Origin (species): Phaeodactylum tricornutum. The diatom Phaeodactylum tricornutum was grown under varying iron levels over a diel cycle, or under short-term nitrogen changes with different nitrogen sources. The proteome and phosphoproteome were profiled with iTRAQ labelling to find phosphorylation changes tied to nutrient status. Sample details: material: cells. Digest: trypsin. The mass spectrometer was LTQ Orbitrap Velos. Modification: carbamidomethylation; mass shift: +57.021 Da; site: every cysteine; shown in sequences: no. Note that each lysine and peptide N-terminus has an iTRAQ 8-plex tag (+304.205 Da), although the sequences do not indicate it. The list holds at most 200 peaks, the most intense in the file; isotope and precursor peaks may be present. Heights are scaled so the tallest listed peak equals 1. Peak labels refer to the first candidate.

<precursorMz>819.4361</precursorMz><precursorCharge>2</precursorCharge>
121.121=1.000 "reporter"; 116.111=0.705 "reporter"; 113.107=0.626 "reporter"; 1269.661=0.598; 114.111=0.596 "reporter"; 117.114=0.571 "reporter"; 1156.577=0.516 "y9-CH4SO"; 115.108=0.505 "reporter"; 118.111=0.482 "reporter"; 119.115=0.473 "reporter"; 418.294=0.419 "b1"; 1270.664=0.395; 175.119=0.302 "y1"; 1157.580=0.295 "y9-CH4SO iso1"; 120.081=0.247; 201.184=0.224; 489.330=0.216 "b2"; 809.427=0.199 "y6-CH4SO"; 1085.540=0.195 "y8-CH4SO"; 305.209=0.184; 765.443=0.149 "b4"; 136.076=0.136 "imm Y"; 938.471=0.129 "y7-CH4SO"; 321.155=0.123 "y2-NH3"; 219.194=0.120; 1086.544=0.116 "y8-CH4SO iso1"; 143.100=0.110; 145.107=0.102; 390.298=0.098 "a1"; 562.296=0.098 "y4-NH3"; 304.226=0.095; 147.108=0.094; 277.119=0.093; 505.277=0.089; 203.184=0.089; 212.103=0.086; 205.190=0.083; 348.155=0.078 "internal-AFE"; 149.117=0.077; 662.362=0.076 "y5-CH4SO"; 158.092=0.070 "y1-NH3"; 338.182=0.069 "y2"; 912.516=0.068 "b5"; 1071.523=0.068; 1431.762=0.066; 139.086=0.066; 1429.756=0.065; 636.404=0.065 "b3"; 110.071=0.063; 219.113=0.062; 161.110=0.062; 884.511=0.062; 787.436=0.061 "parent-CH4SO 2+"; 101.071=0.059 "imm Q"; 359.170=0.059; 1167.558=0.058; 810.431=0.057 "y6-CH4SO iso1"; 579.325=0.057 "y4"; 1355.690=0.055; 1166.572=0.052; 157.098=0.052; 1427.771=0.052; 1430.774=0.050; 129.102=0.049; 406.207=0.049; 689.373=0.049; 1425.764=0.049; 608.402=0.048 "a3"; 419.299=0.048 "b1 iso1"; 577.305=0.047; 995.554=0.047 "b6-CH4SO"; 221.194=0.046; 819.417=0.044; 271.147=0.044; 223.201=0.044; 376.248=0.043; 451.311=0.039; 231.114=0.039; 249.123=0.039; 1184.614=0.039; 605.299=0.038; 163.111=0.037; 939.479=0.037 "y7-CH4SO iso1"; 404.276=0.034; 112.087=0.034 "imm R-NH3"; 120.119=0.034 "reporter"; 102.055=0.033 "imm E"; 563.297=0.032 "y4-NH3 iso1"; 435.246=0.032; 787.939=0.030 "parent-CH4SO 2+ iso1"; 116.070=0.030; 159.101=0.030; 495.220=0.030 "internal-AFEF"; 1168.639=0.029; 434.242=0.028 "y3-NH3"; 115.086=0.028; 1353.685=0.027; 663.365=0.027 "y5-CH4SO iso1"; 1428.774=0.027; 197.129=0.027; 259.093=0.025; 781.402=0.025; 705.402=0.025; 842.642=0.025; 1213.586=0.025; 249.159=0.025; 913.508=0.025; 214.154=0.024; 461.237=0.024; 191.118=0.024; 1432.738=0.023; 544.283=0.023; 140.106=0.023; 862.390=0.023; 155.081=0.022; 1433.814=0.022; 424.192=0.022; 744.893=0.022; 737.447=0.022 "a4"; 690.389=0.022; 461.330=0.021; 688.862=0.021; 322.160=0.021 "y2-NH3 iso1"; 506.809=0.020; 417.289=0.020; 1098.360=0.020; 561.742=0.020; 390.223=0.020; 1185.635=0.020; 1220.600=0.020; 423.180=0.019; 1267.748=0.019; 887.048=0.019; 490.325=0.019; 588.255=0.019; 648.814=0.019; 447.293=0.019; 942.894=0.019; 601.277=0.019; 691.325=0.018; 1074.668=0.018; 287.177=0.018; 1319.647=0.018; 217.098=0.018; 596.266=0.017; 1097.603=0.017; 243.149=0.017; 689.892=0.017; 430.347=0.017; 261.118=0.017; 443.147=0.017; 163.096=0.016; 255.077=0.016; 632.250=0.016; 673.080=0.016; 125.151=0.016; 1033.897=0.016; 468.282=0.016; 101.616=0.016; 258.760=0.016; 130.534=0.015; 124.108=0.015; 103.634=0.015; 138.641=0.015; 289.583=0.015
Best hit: IAFEFM[Oxidation]QIYR 99%
Modifications: oxidation on M6 | Theoretical neutral mass: 1636.8590 Da | Cleavages seen: 8 of 9 | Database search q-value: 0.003 | Source protein: NAD-dependent epimerase/dehydratase domain-containing protein (PHATRDRAFT_17671, B7FQ48) | Protein's organism: Phaeodactylum tricornutum | Order taken from the database: Q7-I8